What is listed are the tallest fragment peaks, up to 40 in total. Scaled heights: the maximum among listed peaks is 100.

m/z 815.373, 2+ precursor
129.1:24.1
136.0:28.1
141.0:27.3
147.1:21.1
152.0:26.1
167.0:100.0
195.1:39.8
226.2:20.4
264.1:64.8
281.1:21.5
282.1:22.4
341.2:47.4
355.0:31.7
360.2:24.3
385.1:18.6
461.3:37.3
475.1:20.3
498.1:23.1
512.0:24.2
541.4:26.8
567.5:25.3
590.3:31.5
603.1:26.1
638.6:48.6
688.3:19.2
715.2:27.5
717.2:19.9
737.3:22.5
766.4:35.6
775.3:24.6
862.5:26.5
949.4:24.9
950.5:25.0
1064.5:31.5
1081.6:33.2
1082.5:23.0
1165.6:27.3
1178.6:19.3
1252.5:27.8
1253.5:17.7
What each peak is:
  147.1 y1 +K
  360.2 y3 +NV
  461.3 y4 +T
  688.3 y6 +NL
  775.3 y7 +S
  862.5 y8 +S
  949.4 y9 +S
  475.1 y9++
  1064.5 y10 +D
  1165.6 y11 +T
  1252.5 y12 +S
  281.1 b2 +LS[+79.9663]
  129.1 y1-H2O
  766.4 precursor-H3PO4++
Sequence: LS[+79.9663]PSTDSSSNLTNVK - 95%
Modified residues: phosphorylation on S2
Molecular formula: C63H109N18O30P
Intensity explained: 31%
Protein's organism: Mus musculus
Observed mass: 1628.731 Da

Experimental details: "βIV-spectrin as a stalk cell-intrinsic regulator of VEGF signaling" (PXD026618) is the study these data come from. The sample was taken from Mus musculus. Experimental condition: material: endothelial cells; extract: phosphopeptide enrichment, TiO2. The peptides were measured on Orbitrap Fusion Lumos. Low-resolution MS/MS; allow 0.5 m/z on fragment masses.